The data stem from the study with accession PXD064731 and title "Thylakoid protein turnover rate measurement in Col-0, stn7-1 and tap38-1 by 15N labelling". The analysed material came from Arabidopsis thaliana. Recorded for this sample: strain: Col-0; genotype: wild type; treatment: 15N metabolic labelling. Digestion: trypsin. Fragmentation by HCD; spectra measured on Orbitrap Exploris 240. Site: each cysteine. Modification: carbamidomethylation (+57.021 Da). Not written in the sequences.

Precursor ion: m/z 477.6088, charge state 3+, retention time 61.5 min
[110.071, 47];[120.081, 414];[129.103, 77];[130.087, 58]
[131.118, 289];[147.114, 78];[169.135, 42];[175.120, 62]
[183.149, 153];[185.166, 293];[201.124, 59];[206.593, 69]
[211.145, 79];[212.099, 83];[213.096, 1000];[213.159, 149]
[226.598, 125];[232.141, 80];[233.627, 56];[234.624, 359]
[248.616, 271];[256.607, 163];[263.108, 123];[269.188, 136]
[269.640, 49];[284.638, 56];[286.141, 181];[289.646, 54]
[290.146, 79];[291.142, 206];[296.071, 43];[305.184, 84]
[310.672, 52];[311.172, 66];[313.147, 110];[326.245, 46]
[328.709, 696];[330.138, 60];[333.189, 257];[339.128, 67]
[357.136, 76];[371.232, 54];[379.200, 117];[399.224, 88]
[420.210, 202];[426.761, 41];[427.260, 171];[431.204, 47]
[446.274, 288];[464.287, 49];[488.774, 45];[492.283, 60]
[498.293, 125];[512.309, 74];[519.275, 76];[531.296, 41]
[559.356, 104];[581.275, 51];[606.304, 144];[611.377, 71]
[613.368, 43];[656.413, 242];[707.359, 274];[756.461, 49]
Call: LVLGDIITSVN(+0.98)GTK (high, 99%)
Elemental formula: C63H111N15O22
Calculated monoisotopic mass: 1429.8028 Da
Share of listed intensity explained: 19%
Backbone bonds with an ion: 10 of 13
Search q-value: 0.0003
Organism: Arabidopsis thaliana
Residues whose order the peaks leave open: L1-V2, G4-D5, G12-T13
Fragment matches: y1-H2O+ (129.103), y1-NH3+ (130.087), y1+ (147.114), a2+ (185.166), b2+ (213.159), y3+ (305.184), b3+ (326.245), y4+ (420.210), b5+ (498.293), y5+ (519.275), y6+ (606.304), b6+ (611.377), y7+ (707.359)